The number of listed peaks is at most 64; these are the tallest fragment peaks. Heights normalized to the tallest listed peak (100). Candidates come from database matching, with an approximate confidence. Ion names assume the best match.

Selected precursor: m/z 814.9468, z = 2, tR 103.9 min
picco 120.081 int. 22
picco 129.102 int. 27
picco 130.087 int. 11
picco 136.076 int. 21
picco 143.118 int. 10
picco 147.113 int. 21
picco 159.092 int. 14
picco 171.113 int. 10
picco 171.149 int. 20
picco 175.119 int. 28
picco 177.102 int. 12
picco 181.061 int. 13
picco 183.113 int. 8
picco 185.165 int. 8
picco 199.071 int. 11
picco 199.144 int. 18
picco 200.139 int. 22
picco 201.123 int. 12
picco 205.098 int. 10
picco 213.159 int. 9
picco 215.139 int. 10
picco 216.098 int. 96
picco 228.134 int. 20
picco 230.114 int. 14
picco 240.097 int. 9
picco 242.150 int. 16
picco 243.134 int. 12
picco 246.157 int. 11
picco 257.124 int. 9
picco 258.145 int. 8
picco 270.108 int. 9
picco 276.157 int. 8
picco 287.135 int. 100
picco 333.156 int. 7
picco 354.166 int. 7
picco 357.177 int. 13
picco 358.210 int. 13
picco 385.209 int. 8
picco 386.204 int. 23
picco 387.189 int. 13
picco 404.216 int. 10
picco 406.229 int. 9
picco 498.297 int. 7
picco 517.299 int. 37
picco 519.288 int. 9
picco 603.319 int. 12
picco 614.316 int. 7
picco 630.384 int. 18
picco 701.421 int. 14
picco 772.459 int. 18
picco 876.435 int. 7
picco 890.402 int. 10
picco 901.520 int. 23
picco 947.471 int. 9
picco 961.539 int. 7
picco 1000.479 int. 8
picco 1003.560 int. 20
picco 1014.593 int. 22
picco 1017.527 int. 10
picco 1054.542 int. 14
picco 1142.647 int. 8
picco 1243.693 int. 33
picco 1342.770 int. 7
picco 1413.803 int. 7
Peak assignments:
129.10  y1-18
130.09  y1-17
143.12  internal-AV-28
147.11  y1
171.11  internal-AV
183.11  internal-VT-18
199.07  b2-17
201.12  internal-VT
215.14  internal-LE-28
216.10  b2
230.11  internal-TQ
242.15  internal-QL
243.13  internal-LE
258.15  y2-18
270.11  b3-17
276.16  y2
287.14  b3
358.21  a4
385.21  internal-LEAA
386.20  b4
387.19  y3-17
404.22  y3
517.30  y4
630.38  y5
701.42  y6
772.46  y7
1014.59  y9
1142.65  y10
1243.69  y11
1342.77  y12
1413.80  y13
Top candidate: SQAVTQLEAAILQEK
P(correct): 0.99
Lower-ranked matches: none in contention
Modified residues: none | Chemical formula: C70H121N19O25 | Calculated mass: 1627.8781 Da | Error: +0.6 ppm | Backbone bonds with an ion: 12 of 14 | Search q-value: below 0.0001 | Protein match: Envoplakin (Evpl, Q9D952) | Observed mass: 1627.879 Da | Residues whose order the peaks leave open: S1-Q2, L7-E8

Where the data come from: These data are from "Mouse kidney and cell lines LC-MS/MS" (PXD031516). Species: Mus musculus. Recorded for this sample: genotype: wild type. Proteolysis: trypsin. The fragmentation method was HCD.